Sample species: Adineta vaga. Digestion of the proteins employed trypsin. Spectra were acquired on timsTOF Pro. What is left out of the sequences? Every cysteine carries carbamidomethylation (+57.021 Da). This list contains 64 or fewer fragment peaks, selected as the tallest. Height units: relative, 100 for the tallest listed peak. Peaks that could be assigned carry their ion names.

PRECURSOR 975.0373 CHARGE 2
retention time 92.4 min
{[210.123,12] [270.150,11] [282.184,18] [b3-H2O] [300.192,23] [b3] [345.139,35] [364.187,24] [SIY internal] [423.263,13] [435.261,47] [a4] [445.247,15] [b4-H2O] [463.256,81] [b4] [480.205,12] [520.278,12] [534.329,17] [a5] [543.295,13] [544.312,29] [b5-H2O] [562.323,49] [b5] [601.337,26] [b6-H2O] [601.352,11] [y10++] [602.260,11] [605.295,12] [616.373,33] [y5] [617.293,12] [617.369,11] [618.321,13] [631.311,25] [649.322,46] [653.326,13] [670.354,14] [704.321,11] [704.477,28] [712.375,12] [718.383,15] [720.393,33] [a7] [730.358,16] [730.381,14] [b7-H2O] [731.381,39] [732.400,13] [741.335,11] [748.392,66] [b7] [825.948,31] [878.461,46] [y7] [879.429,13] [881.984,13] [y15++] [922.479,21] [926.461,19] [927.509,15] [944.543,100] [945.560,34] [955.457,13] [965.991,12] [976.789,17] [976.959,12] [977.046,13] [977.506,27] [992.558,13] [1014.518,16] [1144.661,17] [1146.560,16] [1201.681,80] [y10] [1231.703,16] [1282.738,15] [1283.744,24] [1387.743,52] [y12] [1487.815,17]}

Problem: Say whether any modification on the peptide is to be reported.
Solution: No reportable modification.

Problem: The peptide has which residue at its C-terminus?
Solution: The residue is lysine (K).

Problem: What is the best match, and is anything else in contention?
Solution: VSIYVGEPLIFDELVQK
Confidence in the match: 99%

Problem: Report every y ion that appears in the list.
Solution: y5, y7, y10, y12 and y15.